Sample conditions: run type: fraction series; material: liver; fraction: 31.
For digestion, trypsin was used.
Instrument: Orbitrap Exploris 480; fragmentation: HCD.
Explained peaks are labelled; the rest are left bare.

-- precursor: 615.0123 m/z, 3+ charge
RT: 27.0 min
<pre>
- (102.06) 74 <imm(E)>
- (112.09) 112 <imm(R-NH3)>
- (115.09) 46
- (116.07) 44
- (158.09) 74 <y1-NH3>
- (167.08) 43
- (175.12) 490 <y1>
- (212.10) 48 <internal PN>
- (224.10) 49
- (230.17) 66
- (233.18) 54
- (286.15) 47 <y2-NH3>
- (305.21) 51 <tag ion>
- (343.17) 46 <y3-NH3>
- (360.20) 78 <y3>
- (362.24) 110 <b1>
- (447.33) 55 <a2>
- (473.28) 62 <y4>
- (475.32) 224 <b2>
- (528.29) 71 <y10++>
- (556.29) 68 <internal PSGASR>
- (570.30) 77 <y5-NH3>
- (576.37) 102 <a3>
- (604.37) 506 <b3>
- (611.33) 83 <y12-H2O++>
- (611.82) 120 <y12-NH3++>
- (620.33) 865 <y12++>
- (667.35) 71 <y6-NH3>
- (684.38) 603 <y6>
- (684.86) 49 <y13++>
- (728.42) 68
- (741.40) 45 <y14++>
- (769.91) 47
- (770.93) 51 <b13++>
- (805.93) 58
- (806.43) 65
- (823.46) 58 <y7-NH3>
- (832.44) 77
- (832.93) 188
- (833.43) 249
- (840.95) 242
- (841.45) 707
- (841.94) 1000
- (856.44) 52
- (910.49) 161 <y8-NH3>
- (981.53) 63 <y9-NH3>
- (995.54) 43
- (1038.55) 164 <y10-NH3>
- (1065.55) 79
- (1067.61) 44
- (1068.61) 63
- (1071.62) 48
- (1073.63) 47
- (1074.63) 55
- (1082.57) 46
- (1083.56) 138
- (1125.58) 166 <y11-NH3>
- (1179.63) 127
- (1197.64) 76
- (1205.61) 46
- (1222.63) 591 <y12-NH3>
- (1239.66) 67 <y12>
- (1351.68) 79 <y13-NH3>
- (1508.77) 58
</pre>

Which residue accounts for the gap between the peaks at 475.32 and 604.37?
A residue mass of 129.04, that of glutamate (E), matches the observed gap of 129.05.

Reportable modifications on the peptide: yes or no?
Yes, the following: a TMTpro tag on the N-terminus.

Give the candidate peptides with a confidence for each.
[TMTpro]-GLEPSGASRPNLGQR
P(correct): 0.99

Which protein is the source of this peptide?
Protein FAM83H (Fam83h, Q148V8), residues 532 to 546.